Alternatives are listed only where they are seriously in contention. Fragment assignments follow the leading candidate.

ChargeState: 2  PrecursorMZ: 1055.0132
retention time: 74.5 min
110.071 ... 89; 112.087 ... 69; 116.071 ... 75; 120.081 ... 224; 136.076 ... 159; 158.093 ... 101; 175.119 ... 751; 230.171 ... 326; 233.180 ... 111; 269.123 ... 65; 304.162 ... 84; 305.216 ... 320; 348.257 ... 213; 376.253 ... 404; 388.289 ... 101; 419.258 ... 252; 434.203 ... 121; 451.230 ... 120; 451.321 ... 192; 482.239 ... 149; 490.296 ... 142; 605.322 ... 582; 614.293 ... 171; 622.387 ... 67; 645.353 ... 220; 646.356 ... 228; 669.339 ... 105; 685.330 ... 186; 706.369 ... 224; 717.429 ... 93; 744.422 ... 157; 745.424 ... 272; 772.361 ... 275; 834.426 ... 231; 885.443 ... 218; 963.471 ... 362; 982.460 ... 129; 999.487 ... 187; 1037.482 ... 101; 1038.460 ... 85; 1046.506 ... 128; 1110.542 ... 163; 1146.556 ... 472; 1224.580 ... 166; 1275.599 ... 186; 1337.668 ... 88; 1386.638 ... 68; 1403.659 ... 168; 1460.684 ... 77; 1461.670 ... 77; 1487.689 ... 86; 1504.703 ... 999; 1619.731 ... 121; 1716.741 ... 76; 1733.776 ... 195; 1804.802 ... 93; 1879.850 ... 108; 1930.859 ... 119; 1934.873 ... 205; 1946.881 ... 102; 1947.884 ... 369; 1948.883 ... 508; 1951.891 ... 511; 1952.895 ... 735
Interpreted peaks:
112.087: Imm-R-NH3
120.081: Imm-F
136.076: Imm-Y
158.093: y1-NH3
175.119: y1
304.162: y2
305.216: cleaved tag
348.257: a1
376.253: b1
434.203: y3-NH3
451.230: y3
490.296: b2
605.322: b3
614.293: y4
685.330: y5
706.369: b4
772.361: y6
834.426: b5
885.443: y7
963.471: b6
982.460: y8-NH3
999.487: y8
1046.506: precursor-NH3²⁺
1110.542: b7
1146.556: y9
1224.580: b8
1275.599: y10
1337.668: b9
1386.638: y11-NH3
1403.659: y11
1487.689: y12-NH3
1504.703: y12
1619.731: y13
1716.741: y14-NH3
1733.776: y14
Top hit: [+304.2071]-ANDTQEFNLSAYFER (prob. 0.99)
Modifications: a TMTpro tag on the N-terminus
Mass error: -0.8 ppm
Share of listed intensity explained: 59%
Bonds covered: 14 of 14
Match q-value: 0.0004
From protein: Dual specificity protein phosphatase 3 (DUSP3, P51452)
Neutral mass: 2108.012 Da

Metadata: The sample under study is from Homo sapiens. The sample: material: cells. Proteins were digested with trypsin. Fragmentation: HCD.